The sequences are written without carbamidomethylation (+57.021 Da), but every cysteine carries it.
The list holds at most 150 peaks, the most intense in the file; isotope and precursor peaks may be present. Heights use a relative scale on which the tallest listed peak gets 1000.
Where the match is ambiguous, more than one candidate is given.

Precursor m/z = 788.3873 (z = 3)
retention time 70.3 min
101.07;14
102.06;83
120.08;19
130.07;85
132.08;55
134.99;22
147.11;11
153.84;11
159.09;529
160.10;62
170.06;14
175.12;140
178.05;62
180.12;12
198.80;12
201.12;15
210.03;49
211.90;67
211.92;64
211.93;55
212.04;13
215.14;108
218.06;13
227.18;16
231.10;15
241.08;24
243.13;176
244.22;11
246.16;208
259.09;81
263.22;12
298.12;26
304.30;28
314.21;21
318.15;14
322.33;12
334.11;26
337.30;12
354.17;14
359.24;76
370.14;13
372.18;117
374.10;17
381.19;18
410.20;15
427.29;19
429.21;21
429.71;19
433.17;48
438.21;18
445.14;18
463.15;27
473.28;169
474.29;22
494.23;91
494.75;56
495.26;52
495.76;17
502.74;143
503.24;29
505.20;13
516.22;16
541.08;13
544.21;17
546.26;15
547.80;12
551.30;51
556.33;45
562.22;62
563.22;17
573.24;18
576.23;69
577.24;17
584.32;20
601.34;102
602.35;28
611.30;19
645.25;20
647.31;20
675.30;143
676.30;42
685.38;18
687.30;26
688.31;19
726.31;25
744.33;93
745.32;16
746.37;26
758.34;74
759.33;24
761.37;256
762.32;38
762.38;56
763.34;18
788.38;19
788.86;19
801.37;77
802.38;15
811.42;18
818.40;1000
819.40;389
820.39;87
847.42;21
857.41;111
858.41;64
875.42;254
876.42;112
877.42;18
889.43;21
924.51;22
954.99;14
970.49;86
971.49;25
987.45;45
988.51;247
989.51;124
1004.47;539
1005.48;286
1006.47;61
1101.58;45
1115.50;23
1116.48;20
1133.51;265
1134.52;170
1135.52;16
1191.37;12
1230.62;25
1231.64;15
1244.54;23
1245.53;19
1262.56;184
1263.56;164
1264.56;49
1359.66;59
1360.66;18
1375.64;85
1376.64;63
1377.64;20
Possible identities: {"IEDM(ox)AVSLILEEWGCQNLAR": "almost certain"}
Formula: C101H163N27O34S2
Theoretical neutral mass: 2362.1297 Da
Precursor error: +4.4 ppm
Share of listed intensity explained: 80%
Cleavages seen: 16 of 19
Protein match: Zinc finger protein with KRAB and SCAN domains 1 (ZKSCAN1, P17029)
Location: 229-248
Protein's organism: Homo sapiens
Precursor neutral mass: 2362.140 Da
Residues the ladder does not order: I1-E2, D3-M4, S7-L8
Interpreted peaks: 101.07 = Q immonium, 102.06 = E immonium, 159.09 = W immonium, 160.10 = W immonium isotope, 175.12 = y1, 201.12 = SL internal, 215.14 = a2, 218.06 = GC internal, 227.18 = LI internal, 231.10 = EE-28 internal, 241.08 = EE-18 internal, 243.13 = b2, 246.16 = y2, 259.09 = EE internal, 314.21 = SLI internal, 318.15 = M(ox)AV internal, 334.11 = DM(ox)A internal, 354.17 = LEE-18 internal, 359.24 = y3, 372.18 = LEE internal, 381.19 = y6^2+, 427.29 = SLIL internal, 433.17 = DM(ox)AV internal, 463.15 = EDM(ox)A internal, 473.28 = y4, 474.29 = y4 isotope, 494.23 = y8-17^2+, 502.74 = y8^2+, 503.24 = y8^2+ isotope, 505.20 = b4, 576.23 = b5, 577.24 = b5 isotope, 584.32 = y5-17, 601.34 = y5, 602.35 = y5 isotope, 611.30 = b6-64, 647.31 = a6, 675.30 = b6, 676.30 = b6 isotope, 744.33 = b7-18, 761.37 = y6, 762.38 = y6 isotope, 801.37 = y7-17, 811.42 = b8-64, 818.40 = y7, 819.40 = y7 isotope, 847.42 = a8, 857.41 = b8-18, 858.41 = b8-18 isotope, 875.42 = b8, 876.42 = b8 isotope, 924.51 = b9-64, 970.49 = b9-18, 971.49 = b9-18 isotope, 987.45 = y8-17, 988.51 = b9, 989.51 = b9 isotope, 1004.47 = y8, 1005.48 = y8 isotope, 1115.50 = y9-18, 1116.48 = y9-17, 1133.51 = y9, 1134.52 = y9 isotope, 1135.52 = y9 2nd isotope, 1230.62 = b11, 1244.54 = y10-18, 1262.56 = y10, 1263.56 = y10 isotope, 1264.56 = y10 2nd isotope, 1375.64 = y11, 1376.64 = y11 isotope, 1377.64 = y11 2nd isotope

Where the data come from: Species sampled: Homo sapiens. Recorded for this sample: strain: U2OS; material: cells; method: Q Exactive HF; fraction: F4. Proteolysis: trypsin. Fragmentation by HCD.